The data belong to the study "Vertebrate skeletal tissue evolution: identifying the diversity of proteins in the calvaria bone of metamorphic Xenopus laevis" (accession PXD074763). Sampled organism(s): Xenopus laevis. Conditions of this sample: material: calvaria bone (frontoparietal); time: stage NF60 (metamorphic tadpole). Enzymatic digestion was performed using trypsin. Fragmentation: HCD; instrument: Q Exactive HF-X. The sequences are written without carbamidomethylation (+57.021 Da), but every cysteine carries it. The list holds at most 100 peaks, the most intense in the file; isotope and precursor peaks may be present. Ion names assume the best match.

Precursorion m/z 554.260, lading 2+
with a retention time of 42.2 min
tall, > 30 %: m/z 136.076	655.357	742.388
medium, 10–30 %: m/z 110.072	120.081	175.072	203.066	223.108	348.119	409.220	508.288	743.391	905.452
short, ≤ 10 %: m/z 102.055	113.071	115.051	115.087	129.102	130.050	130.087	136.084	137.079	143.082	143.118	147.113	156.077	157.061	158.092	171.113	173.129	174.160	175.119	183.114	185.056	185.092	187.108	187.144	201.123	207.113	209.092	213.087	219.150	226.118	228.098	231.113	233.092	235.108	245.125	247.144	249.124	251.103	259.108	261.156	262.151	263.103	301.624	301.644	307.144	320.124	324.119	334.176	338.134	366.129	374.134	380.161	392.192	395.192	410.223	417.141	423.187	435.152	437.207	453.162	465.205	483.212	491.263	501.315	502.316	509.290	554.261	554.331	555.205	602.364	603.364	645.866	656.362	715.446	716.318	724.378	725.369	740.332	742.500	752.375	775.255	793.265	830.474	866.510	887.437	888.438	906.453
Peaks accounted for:
ion	m/z
y1	175.119
y2	262.151
y3	409.220
y4	508.288
y5	655.357
y6	742.388
y7	905.452
b2	203.066
b3	366.129
b4	453.162
y1-NH3	158.092
y2-NH3	245.125
y3-NH3	392.192
y4-NH3	491.263
y6-H2O	724.378
y6-NH3	725.369
y7-H2O	887.437
b2-H2O	185.056
b3-H2O	348.119
b4-H2O	435.152
a2	175.072
a3	338.134
parent^2	554.261
SF-CO internal	207.113
FV-CO internal	219.150
SY-CO internal	223.108
SY-H2O internal	233.092
SF internal	235.108
FV internal	247.144
SY internal	251.103
SFV internal	334.176
imm(F)	120.081
imm(Y)	136.076
imm(Y) M+1	137.079
y3 M+1	410.223
y4 M+1	509.290
y5 M+1	656.362
y6 M+1	743.391
y7-H2O M+1	888.438
y7 M+1	906.453
Candidate: DSYSFVFSR, probability 99%
PTMs: none
Monoisotopic mass: 1106.5033 Da
Intensity explained: 71%
Bonds covered: 7 of 8
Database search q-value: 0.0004
Measured neutral mass: 1106.505 Da
Order not fixed by the main ion series: D1-S2